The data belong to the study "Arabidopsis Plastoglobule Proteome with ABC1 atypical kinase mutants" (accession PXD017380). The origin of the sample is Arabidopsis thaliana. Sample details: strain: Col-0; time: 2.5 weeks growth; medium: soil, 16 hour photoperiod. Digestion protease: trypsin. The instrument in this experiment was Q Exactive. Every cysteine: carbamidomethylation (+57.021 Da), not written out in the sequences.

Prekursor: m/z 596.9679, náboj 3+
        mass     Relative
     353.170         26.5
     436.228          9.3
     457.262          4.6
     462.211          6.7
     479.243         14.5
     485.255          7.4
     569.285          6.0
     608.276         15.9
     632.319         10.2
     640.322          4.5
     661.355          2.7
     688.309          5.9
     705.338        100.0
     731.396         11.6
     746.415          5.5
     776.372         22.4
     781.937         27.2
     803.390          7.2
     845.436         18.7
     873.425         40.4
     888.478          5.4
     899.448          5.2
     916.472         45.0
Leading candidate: LYAHFVNAPAPEW(+3.99)NR
Assignment confidence: 85%
Lower-ranked matches: another sequence or form - 15%
Theoretical neutral mass: 1787.8744 Da; Explained intensity: 83%; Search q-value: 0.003
Explained peaks: 353.170 [y5 2+], 462.211 [y3-NH3], 479.243 [y3], 485.255 [b4], 608.276 [y4], 632.319 [b5], 688.309 [y5-NH3], 705.338 [y5], 731.396 [b6], 776.372 [y6], 845.436 [b7], 873.425 [y7], 888.478 [a8], 899.448 [b8-NH3], 916.472 [b8]